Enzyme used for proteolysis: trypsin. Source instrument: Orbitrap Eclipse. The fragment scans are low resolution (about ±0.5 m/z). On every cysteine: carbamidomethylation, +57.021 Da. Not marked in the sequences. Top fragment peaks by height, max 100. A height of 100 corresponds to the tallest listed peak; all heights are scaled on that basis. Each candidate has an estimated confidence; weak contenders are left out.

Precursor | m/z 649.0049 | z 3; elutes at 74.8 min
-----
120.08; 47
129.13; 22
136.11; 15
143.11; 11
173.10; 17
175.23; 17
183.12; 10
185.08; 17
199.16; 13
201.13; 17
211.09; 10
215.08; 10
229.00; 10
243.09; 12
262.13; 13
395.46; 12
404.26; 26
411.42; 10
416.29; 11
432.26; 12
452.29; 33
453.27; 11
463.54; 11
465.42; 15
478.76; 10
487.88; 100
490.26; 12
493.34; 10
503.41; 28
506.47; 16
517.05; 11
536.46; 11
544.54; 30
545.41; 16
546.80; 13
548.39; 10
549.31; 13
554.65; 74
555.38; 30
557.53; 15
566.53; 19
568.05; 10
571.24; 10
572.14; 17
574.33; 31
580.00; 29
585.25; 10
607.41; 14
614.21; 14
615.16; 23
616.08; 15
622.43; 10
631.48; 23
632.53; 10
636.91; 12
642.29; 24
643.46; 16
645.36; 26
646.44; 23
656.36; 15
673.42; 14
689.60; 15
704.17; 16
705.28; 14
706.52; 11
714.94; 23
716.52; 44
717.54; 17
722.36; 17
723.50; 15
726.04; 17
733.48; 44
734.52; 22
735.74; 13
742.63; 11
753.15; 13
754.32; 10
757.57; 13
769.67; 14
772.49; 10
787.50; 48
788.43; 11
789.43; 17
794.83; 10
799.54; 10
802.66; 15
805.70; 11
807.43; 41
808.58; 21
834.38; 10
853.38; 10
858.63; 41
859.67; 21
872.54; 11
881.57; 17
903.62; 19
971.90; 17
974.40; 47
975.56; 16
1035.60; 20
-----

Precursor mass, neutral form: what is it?
A neutral mass of 1943.993 Da follows from (m/z − 1.00728) × 3.

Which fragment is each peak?
y1 +R at 175.23, y4 +SVA at 432.26, y5 +A at 503.41, y6 +A at 574.33, y7 +A at 645.36, y8 +A at 716.52, y9 +A at 787.50, y10 +A at 858.63, b7 at 571.24, b8 +A at 642.29, b9 +F at 789.43, b9^2 at 395.46, b10^2 +N at 452.29, b11 +A at 974.40, b11^2 at 487.88, b12^2 +L at 544.54, b13^2 +A at 580.00, b18^2 at 757.57, a1 at 129.13, immonium F at 120.08, y8+i at 717.54, y9+i at 788.43, y10+i at 859.67, b11+i at 975.56

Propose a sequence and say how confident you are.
{"RGGGDGAAFNALAAAAAASVAR": 0.99}

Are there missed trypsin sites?
n = 1; after R1.

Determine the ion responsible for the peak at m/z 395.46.
m/z 395.46 represents b9^2, namely the first 9 residues (RGGGDGAAF), charge 2+.

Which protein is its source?
Uncharacterized protein (TGME49_275990, S8GTN7), residues 5 to 26.

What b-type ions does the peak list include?
b7, b8, b9, b10, b11, b12, b13 and b18.